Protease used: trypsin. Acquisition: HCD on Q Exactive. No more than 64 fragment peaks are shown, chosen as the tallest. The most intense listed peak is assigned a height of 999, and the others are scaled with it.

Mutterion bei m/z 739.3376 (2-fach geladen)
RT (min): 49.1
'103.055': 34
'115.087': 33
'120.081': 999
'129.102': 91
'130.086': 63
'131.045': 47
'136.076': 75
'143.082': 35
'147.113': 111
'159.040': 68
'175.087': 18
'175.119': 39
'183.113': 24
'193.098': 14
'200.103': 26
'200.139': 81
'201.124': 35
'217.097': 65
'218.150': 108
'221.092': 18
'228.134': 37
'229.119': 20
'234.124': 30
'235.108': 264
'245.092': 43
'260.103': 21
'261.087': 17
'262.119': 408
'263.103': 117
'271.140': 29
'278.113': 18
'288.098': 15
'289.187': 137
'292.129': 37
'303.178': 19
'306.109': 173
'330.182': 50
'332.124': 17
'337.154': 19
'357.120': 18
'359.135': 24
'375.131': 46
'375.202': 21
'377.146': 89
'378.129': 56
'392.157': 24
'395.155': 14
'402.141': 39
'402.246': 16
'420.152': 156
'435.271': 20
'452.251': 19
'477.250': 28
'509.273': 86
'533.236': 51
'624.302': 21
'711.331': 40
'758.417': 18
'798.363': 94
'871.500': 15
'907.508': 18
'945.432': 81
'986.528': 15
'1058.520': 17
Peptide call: (+43.01)-DFNLFSSDGYAAK, fairly confident
Chemical formula: C66H92N16O23
Calculated mass: 1476.6521 Da
Precursor error: +5.8 ppm
Intensity explained: 81%
Backbone bonds with an ion: 12 of 12
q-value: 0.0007
Residues the ladder does not order: none
Annotated peaks: int. AA-CO 115.087; imm(F) 120.081; y1-H2O 129.102; y1-NH3 130.086; a1 131.045; imm(Y) 136.076; int. AA 143.082; y1 147.113; b1 159.040; int. GY-CO 193.098; y2-H2O 200.139; y2-NH3 201.124; int. FS-H2O 217.097; y2 218.150; int. GY 221.092; int. NL 228.134; int. FN-CO 234.124; int. FS 235.108; int. FN 262.119; a2 278.113; b2-H2O 288.098; y3 289.187; int. GYA 292.129; b2 306.109; int. FNL 375.202; a3 392.157; b3-H2O 402.141; b3 420.152; y4 452.251; y5 509.273; b4 533.236; y6 624.302; y7 711.331; y8 798.363; y9 945.432; y10 1058.520